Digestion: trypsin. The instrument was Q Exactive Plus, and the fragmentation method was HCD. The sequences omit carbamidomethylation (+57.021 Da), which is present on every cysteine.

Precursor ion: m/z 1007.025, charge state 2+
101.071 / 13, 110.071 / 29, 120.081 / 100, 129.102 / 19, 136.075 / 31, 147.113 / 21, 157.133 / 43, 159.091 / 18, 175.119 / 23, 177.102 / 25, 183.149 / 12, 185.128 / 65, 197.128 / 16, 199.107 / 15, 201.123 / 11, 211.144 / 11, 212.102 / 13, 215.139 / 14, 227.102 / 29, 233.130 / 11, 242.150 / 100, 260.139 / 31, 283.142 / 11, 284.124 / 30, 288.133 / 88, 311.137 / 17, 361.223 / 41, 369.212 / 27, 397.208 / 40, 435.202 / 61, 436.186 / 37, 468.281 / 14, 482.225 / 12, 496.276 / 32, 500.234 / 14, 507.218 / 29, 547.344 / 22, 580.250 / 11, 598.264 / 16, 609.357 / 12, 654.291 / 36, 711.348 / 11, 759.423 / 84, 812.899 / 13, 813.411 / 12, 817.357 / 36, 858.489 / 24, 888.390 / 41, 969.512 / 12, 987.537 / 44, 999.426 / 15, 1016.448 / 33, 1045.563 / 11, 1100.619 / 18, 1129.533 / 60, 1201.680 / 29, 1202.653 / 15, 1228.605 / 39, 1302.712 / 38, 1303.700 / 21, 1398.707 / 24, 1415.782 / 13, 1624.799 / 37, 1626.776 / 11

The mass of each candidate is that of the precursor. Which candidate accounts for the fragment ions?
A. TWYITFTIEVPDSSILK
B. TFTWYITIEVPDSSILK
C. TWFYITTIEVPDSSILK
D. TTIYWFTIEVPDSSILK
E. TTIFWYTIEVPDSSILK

It is C, TWFYITTIEVPDSSILK. b and y ions matched: 8 for A, 7 for B, 12 for C, 7 for D and 7 for E.

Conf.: high
Assigned peaks: 147.11 y1, 547.34 y5, 759.42 y7, 858.49 y8, 987.54 y9, 1100.62 y10, 1302.71 y12, 1415.78 y13, 288.13 b2, 435.20 b3, 598.26 b4, 711.35 b5, 129.10 y1-H2O, 580.25 b4-H2O, 260.14 a2, 500.23 PDSSI internal, 120.08 imm. F, 136.08 imm. Y, 159.09 imm. W
Apparently also in the isolation window: ALGFPEGLVIQAYFACEK (2+), giving 185.13 b2, 242.15 b3, 436.19 y3, 507.22 y4, 654.29 y5, 817.36 y6, 888.39 y7, 1016.45 y8, 1129.53 y9, 1228.61 y10, 1398.71 y12, 1624.80 y14